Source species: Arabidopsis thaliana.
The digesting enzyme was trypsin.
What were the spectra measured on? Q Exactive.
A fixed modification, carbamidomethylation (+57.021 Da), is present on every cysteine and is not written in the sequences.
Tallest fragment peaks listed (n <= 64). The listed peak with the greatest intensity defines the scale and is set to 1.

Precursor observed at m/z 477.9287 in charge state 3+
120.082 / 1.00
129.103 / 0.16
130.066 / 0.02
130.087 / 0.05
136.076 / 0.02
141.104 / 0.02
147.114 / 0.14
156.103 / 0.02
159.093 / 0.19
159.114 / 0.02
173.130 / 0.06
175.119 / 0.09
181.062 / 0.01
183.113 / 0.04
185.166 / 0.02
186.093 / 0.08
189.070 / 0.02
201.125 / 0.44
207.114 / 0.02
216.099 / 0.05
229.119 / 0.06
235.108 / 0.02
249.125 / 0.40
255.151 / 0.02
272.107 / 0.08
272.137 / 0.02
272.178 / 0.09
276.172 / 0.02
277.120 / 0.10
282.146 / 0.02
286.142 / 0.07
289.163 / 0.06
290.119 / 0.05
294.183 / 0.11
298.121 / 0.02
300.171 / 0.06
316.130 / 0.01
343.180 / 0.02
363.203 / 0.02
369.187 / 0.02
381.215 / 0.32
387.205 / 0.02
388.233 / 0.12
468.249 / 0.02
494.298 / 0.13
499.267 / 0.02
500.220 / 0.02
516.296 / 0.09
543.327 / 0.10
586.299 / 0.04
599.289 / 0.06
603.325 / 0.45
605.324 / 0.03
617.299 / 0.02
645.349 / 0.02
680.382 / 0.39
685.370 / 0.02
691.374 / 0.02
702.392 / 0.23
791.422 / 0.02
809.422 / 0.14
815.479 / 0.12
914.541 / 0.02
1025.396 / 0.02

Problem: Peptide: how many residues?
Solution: 13 residues.

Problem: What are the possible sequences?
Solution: DLGMTVLVSQVNR [99%]

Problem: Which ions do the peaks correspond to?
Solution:
603.33  y5
201.13  a2
702.39  y6
815.48  y7
388.23  y3
516.30  y4
175.12  y1
272.11  int. GMT-H2O
286.14  b3
289.16  y2
599.29  b6-H2O
229.12  b2
290.12  int. GMT
586.30  y5-NH3
499.27  y4-NH3
617.30  b6
272.14  y2-NH3
914.54  y8
500.22  b5-H2O
343.18  y6-NH3++
685.37  y6-NH3